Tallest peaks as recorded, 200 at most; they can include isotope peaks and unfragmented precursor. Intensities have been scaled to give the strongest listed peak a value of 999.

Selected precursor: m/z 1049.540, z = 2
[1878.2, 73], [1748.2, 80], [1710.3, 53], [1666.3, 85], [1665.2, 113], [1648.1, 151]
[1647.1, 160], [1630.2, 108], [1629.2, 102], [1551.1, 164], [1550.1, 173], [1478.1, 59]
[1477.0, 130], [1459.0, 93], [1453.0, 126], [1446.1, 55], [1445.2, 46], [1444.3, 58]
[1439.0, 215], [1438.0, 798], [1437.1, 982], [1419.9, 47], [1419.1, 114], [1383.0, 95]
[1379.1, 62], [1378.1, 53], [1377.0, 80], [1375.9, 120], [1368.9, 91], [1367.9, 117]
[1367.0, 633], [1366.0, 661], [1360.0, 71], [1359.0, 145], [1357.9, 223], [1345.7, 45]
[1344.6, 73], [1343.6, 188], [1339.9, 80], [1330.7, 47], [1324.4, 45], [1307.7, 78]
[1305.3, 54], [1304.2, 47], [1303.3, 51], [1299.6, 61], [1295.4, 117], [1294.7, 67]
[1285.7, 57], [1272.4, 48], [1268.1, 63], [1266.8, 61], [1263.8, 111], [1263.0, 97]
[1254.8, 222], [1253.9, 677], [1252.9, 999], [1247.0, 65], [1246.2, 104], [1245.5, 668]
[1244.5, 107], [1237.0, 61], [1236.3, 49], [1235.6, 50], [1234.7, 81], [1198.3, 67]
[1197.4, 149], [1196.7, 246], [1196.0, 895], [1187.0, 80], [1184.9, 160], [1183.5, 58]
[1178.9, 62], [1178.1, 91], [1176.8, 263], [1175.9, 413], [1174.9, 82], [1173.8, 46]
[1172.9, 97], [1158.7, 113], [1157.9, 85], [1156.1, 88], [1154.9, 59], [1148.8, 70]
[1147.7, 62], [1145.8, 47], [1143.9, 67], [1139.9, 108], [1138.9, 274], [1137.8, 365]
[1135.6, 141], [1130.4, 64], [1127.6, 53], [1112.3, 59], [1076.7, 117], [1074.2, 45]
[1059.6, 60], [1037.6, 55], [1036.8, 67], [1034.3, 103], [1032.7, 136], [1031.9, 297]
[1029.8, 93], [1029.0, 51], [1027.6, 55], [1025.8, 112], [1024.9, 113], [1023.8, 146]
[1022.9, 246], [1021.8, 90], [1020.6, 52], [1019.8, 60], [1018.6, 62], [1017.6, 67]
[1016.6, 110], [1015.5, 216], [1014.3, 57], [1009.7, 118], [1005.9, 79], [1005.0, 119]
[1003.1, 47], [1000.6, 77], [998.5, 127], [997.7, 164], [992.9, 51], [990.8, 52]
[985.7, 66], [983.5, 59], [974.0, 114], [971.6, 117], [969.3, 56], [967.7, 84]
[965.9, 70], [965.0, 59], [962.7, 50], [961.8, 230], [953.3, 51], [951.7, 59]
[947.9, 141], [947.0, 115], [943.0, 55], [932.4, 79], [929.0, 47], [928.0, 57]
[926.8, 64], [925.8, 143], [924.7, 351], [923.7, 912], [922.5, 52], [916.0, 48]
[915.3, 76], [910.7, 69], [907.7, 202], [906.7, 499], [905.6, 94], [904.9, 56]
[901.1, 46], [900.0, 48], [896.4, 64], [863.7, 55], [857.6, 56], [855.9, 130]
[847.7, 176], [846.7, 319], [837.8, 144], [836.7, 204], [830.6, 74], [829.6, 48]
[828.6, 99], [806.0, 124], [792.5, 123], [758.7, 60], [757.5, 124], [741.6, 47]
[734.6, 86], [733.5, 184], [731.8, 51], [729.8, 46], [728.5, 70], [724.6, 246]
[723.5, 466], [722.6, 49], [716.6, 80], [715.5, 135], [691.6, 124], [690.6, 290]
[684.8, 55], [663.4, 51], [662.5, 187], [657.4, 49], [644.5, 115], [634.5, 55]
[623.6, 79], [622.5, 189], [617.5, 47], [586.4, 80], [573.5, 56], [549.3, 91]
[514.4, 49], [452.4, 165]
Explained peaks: y4 452.4 | y6 +GL 622.5 | y7 +T 723.5 | y8 +I 836.7 | y9 +S 923.7 | y10 +V 1022.9 | y11 +D 1137.8 | y12 +D 1252.9 | y13 +L 1366.0 | y14 +A 1437.1 | y15 +I 1550.1 | y16 +D 1665.2 | y17++ +F 906.7 | b5 549.3 | b6 +I 662.5 | b7 +A 733.5 | b8 +L 846.7 | b9 +D 961.8 | b10 +D 1076.7 | b11 +V 1175.9 | b12 +S 1263.0 | b13 +I 1375.9 | b14 +T 1477.0 | b16 +GL 1647.1 | b17 +T 1748.2 | b6-H2O 644.5 | b7-H2O 715.5 | b8-H2O 828.6 | b10-NH3 1059.6 | b11-H2O 1157.9 | b11-NH3 1158.7 | b13-H2O 1357.9 | b14-H2O 1459.0 | b18-NH3 1878.2 | a6 634.5 | y6 isotope 623.6 | b6 isotope 663.4 | y7 isotope 724.6 | b7 isotope 734.6 | b8 isotope 847.7 | y9 isotope 924.7 | b9 isotope 962.7 | y10 isotope 1023.8 | y11 isotope 1138.9 | b11 isotope 1176.8 | y12 isotope 1253.9 | b13-H2O isotope 1359.0 | y13 isotope 1367.0 | b13 isotope 1377.0 | y14 isotope 1438.0 | b14 isotope 1478.1 | y15 isotope 1551.1 | b16 isotope 1648.1 | y16 isotope 1666.3
Assignment: ASQFDIALDDVSITGLTFGK (firm, 99%)
Modified residues: none; Chemical formula: C94H148N22O32; Cleavages seen: 14 of 19

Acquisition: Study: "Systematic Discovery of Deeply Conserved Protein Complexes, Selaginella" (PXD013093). The material is from Selaginella moellendorffii. Experimental condition: run type: fraction series; material: green tissue; extract: native protein extract, size exclusion chromatography; fraction: SEC fraction 06. Digestion was done with trypsin. These spectra were measured on Orbitrap Fusion Lumos. Low-resolution MS/MS; allow 0.5 m/z on fragment masses.